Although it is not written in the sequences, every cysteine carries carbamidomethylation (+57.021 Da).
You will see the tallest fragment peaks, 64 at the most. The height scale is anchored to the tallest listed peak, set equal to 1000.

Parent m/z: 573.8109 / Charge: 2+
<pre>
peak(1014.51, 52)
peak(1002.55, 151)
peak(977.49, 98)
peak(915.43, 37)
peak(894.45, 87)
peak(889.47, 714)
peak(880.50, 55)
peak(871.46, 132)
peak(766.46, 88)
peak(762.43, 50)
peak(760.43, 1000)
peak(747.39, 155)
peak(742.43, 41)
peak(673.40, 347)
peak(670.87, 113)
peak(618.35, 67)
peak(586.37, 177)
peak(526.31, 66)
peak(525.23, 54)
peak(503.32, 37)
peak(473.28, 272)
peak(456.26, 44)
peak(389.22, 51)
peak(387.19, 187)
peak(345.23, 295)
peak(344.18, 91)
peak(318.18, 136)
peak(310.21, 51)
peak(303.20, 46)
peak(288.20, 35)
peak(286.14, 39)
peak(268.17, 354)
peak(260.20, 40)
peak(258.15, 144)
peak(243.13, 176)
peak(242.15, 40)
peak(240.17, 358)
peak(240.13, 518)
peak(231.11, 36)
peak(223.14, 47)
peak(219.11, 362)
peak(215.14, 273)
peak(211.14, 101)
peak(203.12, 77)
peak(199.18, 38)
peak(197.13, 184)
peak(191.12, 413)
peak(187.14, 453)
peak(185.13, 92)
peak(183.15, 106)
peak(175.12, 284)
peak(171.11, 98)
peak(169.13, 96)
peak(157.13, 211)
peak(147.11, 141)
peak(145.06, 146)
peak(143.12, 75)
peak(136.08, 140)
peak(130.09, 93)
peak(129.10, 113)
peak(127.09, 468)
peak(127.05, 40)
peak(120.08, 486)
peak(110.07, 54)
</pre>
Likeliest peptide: [+43.0058]-TLESSIQGLR 0.99
Formula: C47H83N15O18 | Precursor mass error: +2.8 ppm | Matched intensity: 47% | Protein's organism: Homo sapiens | Order taken from the database: none
Annotated peaks:
| m/z | ion |
|---|---|
| 175.12 | y1 |
| 288.20 | y2 |
| 345.23 | y3 |
| 473.28 | y4 |
| 586.37 | y5 |
| 673.40 | y6 |
| 760.43 | y7 |
| 889.47 | y8 |
| 1002.55 | y9 |
| 145.06 | b1 |
| 258.15 | b2 |
| 387.19 | b3 |
| 456.26 | y4-NH3 |
| 742.43 | y7-H2O |
| 871.46 | y8-H2O |
| 240.13 | b2-H2O |
| 143.12 | internal GL-CO |
| 171.11 | internal GL |
| 215.14 | internal LE-CO |
| 242.15 | internal IQ |
| 243.13 | internal LE |

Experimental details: Organism(s): Homo sapiens. The sample: strain: HEK293T; material: cells; method: Q Exactive, data-dependent MS/MS. Enzymatic digestion was performed using trypsin. Ions fragmented via HCD.